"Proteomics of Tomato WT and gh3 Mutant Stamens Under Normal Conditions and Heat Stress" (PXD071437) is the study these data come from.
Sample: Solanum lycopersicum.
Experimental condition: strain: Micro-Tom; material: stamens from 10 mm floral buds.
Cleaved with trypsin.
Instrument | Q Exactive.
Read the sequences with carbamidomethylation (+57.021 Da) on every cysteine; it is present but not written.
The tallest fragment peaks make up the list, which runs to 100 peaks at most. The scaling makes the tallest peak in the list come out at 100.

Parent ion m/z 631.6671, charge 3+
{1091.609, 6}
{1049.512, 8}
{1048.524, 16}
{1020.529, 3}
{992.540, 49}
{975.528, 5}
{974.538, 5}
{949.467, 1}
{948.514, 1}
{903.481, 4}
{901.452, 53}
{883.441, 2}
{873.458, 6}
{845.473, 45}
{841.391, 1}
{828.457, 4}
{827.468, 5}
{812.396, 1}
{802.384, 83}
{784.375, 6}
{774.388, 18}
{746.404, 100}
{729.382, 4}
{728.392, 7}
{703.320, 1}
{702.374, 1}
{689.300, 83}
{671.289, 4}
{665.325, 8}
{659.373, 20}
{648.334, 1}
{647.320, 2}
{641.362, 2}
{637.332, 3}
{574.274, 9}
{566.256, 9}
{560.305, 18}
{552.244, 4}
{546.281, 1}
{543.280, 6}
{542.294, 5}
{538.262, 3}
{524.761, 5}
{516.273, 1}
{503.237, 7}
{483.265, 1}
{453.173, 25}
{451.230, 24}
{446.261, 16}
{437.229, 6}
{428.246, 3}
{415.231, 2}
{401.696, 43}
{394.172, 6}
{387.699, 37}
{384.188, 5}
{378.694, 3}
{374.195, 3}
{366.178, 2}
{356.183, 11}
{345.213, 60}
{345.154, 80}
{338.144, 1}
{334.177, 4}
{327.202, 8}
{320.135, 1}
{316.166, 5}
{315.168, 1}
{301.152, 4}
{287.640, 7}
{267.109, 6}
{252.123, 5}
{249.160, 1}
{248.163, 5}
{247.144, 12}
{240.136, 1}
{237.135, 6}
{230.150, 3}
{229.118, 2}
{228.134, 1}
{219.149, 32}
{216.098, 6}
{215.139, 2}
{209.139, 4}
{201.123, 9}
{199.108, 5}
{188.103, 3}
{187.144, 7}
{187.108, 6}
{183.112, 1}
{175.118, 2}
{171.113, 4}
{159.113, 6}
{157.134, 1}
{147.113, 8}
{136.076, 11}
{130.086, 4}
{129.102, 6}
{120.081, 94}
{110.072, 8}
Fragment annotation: 147.113: y1, 248.163: y2, 345.213: y3, 446.261: y4, 560.305: y5, 659.373: y6, 746.404: y7, 845.473: y8, 992.540: y9, 1091.609: y10, 237.135: b2, 374.195: b3, 503.237: b4, 252.123: b4^2+, 574.274: b5, 287.640: b5^2+, 689.300: b6, 345.154: b6^2+, 802.384: b7, 401.696: b7^2+, 901.452: b8, 451.230: b8^2+, 1048.524: b9, 524.761: b9^2+, 129.102: y1-H2O, 130.086: y1-NH3, 230.150: y2-H2O, 327.202: y3-H2O, 428.246: y4-H2O, 542.294: y5-H2O, 543.280: y5-NH3, 641.362: y6-H2O, 728.392: y7-H2O, 729.382: y7-NH3, 827.468: y8-H2O, 974.538: y9-H2O, 356.183: b3-H2O, 671.289: b6-H2O, 784.375: b7-H2O, 883.441: b8-H2O, 209.139: a2, 546.281: a5, 774.388: a7, 873.458: a8, 1020.529: a9, 159.113: internal VS-CO, 171.113: internal TP-CO, 187.108: internal VS, 188.103: internal NT-CO, 199.108: internal TP, 201.123: internal DI-CO, 216.098: internal NT, 219.149: internal VF-CO, 229.118: internal DI, 247.144: internal VF, 267.109: internal HE, 301.152: internal SVN, 315.168: internal VNT, 316.166: internal FVS-H2O, 320.135: internal HEA-H2O, 334.177: internal FVS, 338.144: internal HEA, 366.178: internal VHE, 453.173: internal HEAD, 110.072: imm. H, 120.081: imm. F
Top hit: HVHEADIVFVSVNTPTK, very high, 99%
PTMs: none | Chemical formula: C85H133N23O26 | Calculated monoisotopic mass: 1891.9792 Da | Error: +0.1 ppm | Explained intensity: 88% | Source protein: UDP-glucose 6-dehydrogenase (LOC101263958, A0A3Q7F9B8) | Neutral mass: 1891.979 Da